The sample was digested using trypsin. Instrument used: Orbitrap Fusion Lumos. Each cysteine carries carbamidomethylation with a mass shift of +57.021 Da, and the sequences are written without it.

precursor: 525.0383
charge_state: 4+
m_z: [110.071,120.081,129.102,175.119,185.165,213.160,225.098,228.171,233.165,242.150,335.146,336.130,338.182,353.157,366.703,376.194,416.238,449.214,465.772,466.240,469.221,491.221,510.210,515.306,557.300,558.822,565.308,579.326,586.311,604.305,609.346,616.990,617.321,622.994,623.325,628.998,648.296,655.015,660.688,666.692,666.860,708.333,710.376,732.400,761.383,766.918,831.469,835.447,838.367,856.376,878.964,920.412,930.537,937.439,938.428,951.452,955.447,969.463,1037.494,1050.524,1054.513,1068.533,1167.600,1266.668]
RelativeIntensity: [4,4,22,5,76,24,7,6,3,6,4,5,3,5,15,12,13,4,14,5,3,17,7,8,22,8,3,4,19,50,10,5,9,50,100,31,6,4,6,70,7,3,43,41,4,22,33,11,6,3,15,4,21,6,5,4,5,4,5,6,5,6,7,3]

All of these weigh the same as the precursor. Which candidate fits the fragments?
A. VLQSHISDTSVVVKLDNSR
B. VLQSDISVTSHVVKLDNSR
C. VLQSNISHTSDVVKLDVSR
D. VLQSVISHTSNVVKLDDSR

A; VLQSHISDTSVVVKLDNSR.

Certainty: very high, 99%
Peak identities: 110.071 is immonium H, 175.119 is y1, 185.165 is a2, 213.160 is b2, 225.098 is internal SH, 228.171 is internal VK, 242.150 is internal LQ, 335.146 is internal QSH-H2O, 338.182 is internal SHI, 353.157 is internal QSH, 366.703 is y6²⁺, 376.194 is y3, 416.238 is y7²⁺, 465.772 is y8²⁺, 466.240 is internal LQSH, 491.221 is y4, 515.306 is y9²⁺, 557.300 is y15³⁺, 558.822 is y10²⁺, 565.308 is b5, 586.311 is y16³⁺, 604.305 is y5, 609.346 is y11²⁺, 628.998 is y17³⁺, 666.692 is y18³⁺, 666.860 is y12²⁺, 710.376 is y13²⁺, 732.400 is y6, 766.918 is y14²⁺, 831.469 is y7, 835.447 is y15²⁺, 878.964 is y16²⁺, 930.537 is y8, 1050.524 is b10-H2O, 1068.533 is b10, 1167.600 is b11, 1266.668 is b12